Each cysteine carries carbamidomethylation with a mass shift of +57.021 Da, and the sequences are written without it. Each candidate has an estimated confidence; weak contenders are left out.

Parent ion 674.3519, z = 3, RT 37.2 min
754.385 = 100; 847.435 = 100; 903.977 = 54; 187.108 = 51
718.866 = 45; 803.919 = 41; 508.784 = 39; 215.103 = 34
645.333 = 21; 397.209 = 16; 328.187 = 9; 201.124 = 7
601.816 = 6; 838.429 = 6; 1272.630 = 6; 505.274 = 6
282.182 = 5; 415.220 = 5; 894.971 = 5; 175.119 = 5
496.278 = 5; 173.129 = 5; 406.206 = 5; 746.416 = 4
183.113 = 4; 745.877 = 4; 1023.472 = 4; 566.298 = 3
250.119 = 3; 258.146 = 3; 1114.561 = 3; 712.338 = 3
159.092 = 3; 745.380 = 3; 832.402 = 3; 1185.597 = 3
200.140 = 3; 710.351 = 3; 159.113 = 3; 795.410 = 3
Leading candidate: DVLSVAFSADNRQIVSGSR 99%
PTMs: none
Molecular formula: C85H141N27O30
Calculated mass: 2020.0338 Da
Precursor error: +0.1 ppm
Backbone bonds with an ion: 13 of 18
Neutral mass: 2020.034 Da
Assignments: [(173.129, "LS-CO internal"), (175.119, "y1"), (183.113, "LS-H2O internal"), (187.108, "a2"), (201.124, "LS internal"), (215.103, "b2"), (258.146, "SVA internal"), (328.187, "b3"), (397.209, "b4-H2O"), (406.206, "y4"), (415.220, "b4"), (496.278, "b5-H2O"), (505.274, "y5"), (508.784, "y9 2+"), (566.298, "y10 2+"), (601.816, "y11 2+"), (645.333, "y12 2+"), (710.351, "y13-NH3 2+"), (718.866, "y13 2+"), (745.380, "y14-H2O 2+"), (745.877, "y14-NH3 2+"), (746.416, "y7"), (754.385, "y14 2+"), (795.410, "y15-NH3 2+"), (803.919, "y15 2+"), (838.429, "y16-H2O 2+"), (847.435, "y16 2+"), (894.971, "y17-H2O 2+"), (903.977, "y17 2+"), (1114.561, "y10-NH3"), (1185.597, "y11-NH3"), (1272.630, "y12-NH3")]

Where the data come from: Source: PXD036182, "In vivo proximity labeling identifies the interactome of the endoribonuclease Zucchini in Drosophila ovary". Source organism: Drosophila melanogaster. The proteins had been digested by trypsin. Instrument = Orbitrap Eclipse; fragmentation = HCD.